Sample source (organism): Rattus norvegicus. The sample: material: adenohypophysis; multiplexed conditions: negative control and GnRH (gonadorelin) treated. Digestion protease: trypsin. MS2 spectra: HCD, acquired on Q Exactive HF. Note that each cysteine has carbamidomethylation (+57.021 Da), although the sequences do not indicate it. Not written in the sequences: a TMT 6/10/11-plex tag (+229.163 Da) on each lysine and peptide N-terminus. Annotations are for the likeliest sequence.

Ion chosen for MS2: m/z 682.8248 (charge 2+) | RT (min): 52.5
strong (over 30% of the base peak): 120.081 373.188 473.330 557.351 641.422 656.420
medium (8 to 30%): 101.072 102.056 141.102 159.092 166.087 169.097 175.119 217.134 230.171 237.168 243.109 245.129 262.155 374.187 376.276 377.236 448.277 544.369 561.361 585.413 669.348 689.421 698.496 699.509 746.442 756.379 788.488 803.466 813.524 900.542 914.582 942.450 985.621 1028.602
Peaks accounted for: E immonium = 102.056, F immonium = 120.081, W immonium = 159.092, y1 = 166.087, whole tag = 230.171, b3 = 669.348, b4 = 756.379, b5 = 942.450
First choice: EYFSWEGAF
Certainty: low
Observed mass: 1363.635 Da